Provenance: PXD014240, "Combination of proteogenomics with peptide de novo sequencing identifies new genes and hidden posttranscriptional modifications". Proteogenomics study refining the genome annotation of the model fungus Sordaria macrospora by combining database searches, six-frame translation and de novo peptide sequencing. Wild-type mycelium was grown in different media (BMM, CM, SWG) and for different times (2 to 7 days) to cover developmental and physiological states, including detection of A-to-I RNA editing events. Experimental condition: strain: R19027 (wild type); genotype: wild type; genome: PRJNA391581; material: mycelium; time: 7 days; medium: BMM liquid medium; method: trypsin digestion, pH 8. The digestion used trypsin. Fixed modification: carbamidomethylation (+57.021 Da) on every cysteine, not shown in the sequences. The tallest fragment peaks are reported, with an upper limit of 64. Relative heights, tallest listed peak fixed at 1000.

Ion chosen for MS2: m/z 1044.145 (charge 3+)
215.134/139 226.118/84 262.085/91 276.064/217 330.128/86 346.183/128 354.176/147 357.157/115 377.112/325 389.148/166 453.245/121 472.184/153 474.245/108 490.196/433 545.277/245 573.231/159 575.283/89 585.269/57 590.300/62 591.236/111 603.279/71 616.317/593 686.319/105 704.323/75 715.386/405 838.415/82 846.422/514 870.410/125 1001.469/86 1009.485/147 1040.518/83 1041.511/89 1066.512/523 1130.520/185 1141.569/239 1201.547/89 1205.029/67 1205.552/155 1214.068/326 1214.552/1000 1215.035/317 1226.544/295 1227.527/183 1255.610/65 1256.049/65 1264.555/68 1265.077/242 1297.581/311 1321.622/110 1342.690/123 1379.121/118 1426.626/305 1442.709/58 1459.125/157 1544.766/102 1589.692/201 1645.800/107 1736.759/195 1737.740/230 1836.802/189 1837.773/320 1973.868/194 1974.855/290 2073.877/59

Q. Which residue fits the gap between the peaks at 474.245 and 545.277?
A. The gap comes to 71.032. The residue that fits is alanine (A), residue mass 71.037.

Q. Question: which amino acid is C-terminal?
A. Arginine (R).

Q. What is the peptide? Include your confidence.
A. ITCDLTPQQVHTFYEACGYMVAAQGNR (confident)

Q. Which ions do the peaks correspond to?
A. {"int. PQ": 226.118, "int. TC": 262.085, "int. CD": 276.064, "y3+": 346.183, "int. PQQ": 354.176, "b3-H2O+": 357.157, "int. TCD": 377.112, "int. CDL": 389.148, "int. PQQV": 453.245, "b4-H2O+": 472.184, "y4+": 474.245, "b4+": 490.196, "y5+": 545.277, "a5+": 575.283, "b5-H2O+": 585.269, "int. PQQVH": 590.300, "b5+": 603.279, "y6+": 616.317, "b6-H2O+": 686.319, "b6+": 704.323, "y7+": 715.386, "y8+": 846.422, "y9+": 1009.485, "y10+": 1066.512, "y21-H2O++": 1205.029, "y21-NH3++": 1205.552, "y21++": 1214.068, "y11+": 1226.544, "y22-NH3++": 1256.049, "y22++": 1264.555, "y12+": 1297.581, "y13+": 1426.626, "y14+": 1589.692, "y15+": 1736.759, "y16+": 1837.773, "y17+": 1974.855}

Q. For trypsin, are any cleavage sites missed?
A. None present.

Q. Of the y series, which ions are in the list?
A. y3, y4, y5, y6, y7, y8, y9, y10, y11, y12, y13, y14, y15, y16, y17, y21 and y22.

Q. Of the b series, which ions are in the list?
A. b4, b5 and b6.